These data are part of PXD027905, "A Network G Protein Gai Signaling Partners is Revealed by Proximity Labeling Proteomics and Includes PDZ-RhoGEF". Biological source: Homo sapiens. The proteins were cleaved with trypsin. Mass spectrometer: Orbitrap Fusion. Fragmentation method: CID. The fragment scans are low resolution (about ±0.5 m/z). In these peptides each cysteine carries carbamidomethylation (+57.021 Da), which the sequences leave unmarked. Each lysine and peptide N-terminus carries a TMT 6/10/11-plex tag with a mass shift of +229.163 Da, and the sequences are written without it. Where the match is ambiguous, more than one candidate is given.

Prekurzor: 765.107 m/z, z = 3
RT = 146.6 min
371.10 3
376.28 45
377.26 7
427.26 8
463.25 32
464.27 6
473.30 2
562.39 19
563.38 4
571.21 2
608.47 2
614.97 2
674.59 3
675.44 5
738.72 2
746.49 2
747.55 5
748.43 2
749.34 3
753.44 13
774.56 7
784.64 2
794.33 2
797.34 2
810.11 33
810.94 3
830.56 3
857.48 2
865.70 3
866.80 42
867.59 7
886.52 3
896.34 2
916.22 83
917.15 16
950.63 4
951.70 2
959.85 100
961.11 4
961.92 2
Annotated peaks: 959.85 (b16++); 916.22 (b15++); 376.28 (y1); 866.80 (b14++); 810.11 (b13++); 463.25 (y2); 562.39 (y3); 774.56 (b12++); 377.26 (y1 13C); 464.27 (y2 13C); 675.44 (y4); 563.38 (y3 13C); 746.49 (y5); 857.48 (b14-H2O++); 608.47 (y10++)
Potential peptides:
  YDSLLEQGLVEAALVSK - almost certain
Mods: only the fixed ones
Share of listed intensity explained: 80%
Bond coverage: 6 of 16
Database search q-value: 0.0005